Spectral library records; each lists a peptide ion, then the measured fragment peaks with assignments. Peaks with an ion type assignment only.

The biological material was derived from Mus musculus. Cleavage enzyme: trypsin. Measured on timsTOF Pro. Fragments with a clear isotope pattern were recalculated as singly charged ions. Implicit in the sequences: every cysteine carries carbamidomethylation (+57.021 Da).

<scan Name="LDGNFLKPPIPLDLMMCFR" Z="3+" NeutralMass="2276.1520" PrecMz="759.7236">
<mz_array>326.169 432.221 434.166 439.253 482.217 519.255 530.222 547.250 613.257 643.311 660.333 744.297 788.429 857.382 885.482 972.408 982.534 1025.034 1067.625 1085.494 1095.618 1164.681 1182.544 1192.676 1420.783 1489.734 1533.860 1617.831 1730.907 1877.985 2164.068 2277.164</mz_array>
<intensity_array>5 2 4 5 7 4 4 8 17 7 9 28 10 14 4 31 10 6 6 9 25 4 100 5 7 26 3 11 12 6 9 8</intensity_array>
<assignment>"internal PLD" "internal GNFL" "internal DGNF" "internal IPLD" "y3+" "a5+" "b5-NH3+" "b5+" "y4+" "b6-NH3+" "b6+" "y5+" "b7+" "y6+" "b8+" "y7+" "b9+" "y17++" "a10+" "y8+" "b10+" "a11+" "y9+" "b11+" "b13+" "y12+" "b14+" "y13+" "y14+" "y15+" "y18+" "precursor+"</assignment>
</scan>
Estimated confidence: almost certain